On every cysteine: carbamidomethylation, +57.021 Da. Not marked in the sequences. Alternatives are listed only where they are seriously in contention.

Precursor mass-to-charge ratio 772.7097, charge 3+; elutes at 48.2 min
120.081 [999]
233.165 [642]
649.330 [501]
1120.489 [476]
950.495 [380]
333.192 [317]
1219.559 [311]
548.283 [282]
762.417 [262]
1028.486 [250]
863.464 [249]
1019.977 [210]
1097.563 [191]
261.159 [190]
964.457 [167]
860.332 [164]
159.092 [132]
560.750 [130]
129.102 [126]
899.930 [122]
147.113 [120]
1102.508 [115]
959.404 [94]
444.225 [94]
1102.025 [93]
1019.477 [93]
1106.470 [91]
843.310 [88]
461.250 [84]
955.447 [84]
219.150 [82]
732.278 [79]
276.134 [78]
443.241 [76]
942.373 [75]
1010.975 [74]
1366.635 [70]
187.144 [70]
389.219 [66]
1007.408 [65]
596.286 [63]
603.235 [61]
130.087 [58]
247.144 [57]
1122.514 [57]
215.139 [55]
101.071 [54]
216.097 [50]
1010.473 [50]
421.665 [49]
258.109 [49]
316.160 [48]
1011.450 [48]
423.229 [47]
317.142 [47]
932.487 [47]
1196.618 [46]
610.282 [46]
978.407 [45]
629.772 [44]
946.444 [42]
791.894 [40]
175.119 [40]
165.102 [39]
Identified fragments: {"y1": 147.113, "y2": 333.192, "y3": 461.250, "y4": 548.283, "y5": 649.330, "y6": 762.417, "y7": 863.464, "y8": 950.495, "y9": 1097.563, "y13++": 791.894, "y15++": 899.930, "y16++": 964.457, "y17++": 1028.486, "y18++": 1102.025, "b2": 261.159, "b3": 389.219, "b9": 1120.489, "b9++": 560.750, "b10": 1219.559, "b10++": 610.282, "b11": 1366.635, "y1-H2O": 129.102, "y1-NH3": 130.087, "y3-H2O": 443.241, "y3-NH3": 444.225, "y7-H2O++": 423.229, "y8-H2O": 932.487, "y16-H2O++": 955.447, "y17-H2O++": 1019.477, "y17-NH3++": 1019.977, "a2": 233.165, "int. TL-CO": 187.144, "int. TL": 215.139, "int. SQ": 216.097, "int. VF-CO": 219.150, "int. VF": 247.144, "int. QE": 258.109, "int. FQ": 276.134, "Imm-Q": 101.071, "Imm-F": 120.081, "Imm-W": 159.092}
Putative IDs:
1) LFQESERDDVFSTLTSQWK	99%
Modifications: none | Theoretical neutral mass: 2315.1070 Da | Bond coverage: 15 of 18 | Residues the ladder does not order: S5-E6, R7-D9

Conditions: The sample: run type: standard. Fragmented by HCD. Origin: chemical peptide synthesis.